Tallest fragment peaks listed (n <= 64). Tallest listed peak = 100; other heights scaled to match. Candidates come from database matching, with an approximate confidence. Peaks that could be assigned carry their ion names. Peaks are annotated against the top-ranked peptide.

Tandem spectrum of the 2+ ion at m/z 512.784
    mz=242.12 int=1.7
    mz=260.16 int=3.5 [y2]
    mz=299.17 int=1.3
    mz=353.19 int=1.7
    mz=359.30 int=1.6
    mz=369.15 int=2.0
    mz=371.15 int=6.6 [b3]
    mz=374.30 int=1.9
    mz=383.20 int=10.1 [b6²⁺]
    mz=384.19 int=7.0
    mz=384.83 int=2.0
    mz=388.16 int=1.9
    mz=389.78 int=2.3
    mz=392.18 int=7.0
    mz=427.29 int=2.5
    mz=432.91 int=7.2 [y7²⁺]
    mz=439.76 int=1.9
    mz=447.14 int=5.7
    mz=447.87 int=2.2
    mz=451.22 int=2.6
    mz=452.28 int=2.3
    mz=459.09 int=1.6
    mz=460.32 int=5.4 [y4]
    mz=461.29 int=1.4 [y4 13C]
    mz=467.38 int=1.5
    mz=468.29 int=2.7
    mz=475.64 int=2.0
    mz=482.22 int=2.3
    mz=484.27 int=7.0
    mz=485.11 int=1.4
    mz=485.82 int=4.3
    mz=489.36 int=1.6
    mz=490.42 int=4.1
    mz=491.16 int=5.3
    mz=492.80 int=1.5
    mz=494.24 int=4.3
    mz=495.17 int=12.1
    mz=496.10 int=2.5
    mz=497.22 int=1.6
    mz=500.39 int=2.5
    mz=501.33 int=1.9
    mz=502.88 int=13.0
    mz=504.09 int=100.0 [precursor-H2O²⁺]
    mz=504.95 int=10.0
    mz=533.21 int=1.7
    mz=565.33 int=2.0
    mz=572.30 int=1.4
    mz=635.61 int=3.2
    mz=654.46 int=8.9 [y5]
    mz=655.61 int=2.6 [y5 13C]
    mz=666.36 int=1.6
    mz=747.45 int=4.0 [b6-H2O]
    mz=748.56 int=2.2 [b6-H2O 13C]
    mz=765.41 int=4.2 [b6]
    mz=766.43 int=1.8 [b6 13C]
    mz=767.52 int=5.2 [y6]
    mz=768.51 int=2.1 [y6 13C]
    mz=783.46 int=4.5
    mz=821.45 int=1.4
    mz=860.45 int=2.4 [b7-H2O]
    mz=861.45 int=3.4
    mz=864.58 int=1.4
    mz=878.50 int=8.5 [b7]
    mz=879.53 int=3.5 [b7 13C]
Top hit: C[Carbamidomethyl]PLH[Carbamidomethyl]TVLK
P(correct): 90%
Mods: carbamidomethylation on C1 and carbamidomethylation on H4 | Formula: C45H77N13O12S | Intensity explained: 54% | Backbone bonds with an ion: 6 of 7 | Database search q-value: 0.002

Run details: Taxonomy: Mus musculus. Recorded for this sample: strain: Neuro2A; material: cells; extract: FLAG immunoprecipitate. Proteolysis was carried out with trypsin. MS used: LTQ Orbitrap. Fragment tolerance: 0.5 m/z.